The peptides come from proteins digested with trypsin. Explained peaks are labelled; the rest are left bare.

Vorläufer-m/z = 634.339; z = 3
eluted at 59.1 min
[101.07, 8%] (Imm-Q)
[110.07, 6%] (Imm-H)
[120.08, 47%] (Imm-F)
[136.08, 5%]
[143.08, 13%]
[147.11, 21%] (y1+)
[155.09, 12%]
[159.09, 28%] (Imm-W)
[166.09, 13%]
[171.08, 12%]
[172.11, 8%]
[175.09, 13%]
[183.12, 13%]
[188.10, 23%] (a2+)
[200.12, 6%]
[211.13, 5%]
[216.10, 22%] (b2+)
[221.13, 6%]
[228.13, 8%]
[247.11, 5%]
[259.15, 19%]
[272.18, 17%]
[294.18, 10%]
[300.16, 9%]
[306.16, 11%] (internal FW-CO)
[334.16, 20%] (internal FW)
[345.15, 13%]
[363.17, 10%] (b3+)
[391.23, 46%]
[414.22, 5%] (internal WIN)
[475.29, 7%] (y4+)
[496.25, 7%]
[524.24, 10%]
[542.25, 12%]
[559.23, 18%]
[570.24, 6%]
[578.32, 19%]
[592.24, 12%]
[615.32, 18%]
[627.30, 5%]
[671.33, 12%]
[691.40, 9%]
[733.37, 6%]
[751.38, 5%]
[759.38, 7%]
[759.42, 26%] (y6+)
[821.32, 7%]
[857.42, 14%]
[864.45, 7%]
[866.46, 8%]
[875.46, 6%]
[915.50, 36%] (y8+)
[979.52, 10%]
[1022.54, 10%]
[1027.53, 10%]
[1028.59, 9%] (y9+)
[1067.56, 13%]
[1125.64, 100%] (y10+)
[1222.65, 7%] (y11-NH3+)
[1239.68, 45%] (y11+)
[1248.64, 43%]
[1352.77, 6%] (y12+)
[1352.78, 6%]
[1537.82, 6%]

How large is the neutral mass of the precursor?
1899.995 Da, the result of (m/z minus 1.00728) times 3.

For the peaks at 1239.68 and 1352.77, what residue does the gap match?
The distance between the peaks is 113.09, which fits the residue mass of leucine or isoleucine (L/I), 113.08.

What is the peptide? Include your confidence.
NTFWINPLGVHFSQIK - 99%